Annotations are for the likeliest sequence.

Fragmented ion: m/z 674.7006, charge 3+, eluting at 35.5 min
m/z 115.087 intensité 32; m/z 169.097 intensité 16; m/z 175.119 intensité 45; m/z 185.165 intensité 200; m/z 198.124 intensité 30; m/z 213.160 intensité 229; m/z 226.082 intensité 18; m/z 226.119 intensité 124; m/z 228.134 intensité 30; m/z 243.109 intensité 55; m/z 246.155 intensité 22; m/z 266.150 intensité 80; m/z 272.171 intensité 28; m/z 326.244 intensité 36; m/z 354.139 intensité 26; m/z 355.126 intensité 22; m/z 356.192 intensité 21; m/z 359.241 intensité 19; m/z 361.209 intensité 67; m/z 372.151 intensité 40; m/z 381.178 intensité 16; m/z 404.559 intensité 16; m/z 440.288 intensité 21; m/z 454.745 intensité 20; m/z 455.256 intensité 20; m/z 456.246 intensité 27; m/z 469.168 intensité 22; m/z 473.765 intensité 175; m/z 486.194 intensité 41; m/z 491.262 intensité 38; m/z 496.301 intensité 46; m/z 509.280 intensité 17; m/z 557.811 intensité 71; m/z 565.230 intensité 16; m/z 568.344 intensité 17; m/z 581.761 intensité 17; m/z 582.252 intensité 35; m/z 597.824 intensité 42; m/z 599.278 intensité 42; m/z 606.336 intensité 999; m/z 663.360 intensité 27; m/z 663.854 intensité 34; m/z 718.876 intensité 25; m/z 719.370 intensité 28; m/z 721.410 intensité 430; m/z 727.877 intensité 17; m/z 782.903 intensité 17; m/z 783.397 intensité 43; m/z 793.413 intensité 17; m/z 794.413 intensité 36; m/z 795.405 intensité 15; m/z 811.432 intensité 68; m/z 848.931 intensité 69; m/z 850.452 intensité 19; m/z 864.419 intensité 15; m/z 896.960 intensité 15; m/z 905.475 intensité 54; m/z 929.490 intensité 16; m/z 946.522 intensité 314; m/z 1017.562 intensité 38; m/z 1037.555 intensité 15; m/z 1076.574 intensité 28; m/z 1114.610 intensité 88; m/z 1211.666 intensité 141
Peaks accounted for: 175.119 [y_1 +R], 246.155 [y_2 +A], 359.241 [y_3 +L], 496.301 [y_4 +H], 721.410 [y_6 +PQ], 361.209 [y_6++], 946.522 [y_8 +PQ], 473.765 [y_8++], 1017.562 [y_9 +A], 509.280 [y_9++], 1114.610 [y_10 +P], 557.811 [y_10++], 1211.666 [y_11 +P], 606.336 [y_11++], 663.854 [y_12++ +N[Deamidated]], 727.877 [y_13++ +Q], 848.931 [y_15++ +NQ], 905.475 [y_16++ +L], 213.160 [b_2 +VL], 326.244 [b_3 +L], 440.288 [b_4 +N], 568.344 [b_5 +Q], 811.432 [b_7 +QN[Deamidated]], 1076.574 [b_10 +PPA], 929.490 [y_8-NH3], 597.824 [y_11-NH3++], 719.370 [y_13-NH3++], 783.397 [y_14-NH3++], 896.960 [y_16-NH3++], 793.413 [b_7-H2O], 185.165 [a_2], 169.097 [int(PA)], 198.124 [int(PQ-CO)], 226.119 [int(PQ)], 228.134 [int(LN)], 243.109 [int(NQ)], 266.150 [int(PPA)], 356.192 [int(LNQ)], 372.151 [int(QQN[Deamidated])], 381.178 [int(N[Deamidated]PPA)], 486.194 [int(NQQN[Deamidated])], 491.262 [int(PPAPQ)]
Peptide call: VLLNQQN[Deamidated]PPAPQPQHLAR
Match confidence: tentative, 55%
Other candidates: VLLNQQ[Deamidated]NPPAPQPQHLAR - tentative, 40%
The site of the modification is ambiguous.
Source protein: Cleavage stimulation factor subunit 2 tau variant (CSTF2T, Q9H0L4)
Residues: 227-244
Taxon: Homo sapiens
Neutral mass: 2021.080 Da

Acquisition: The biological material was derived from Homo sapiens. For these spectra the fragmentation method was HCD.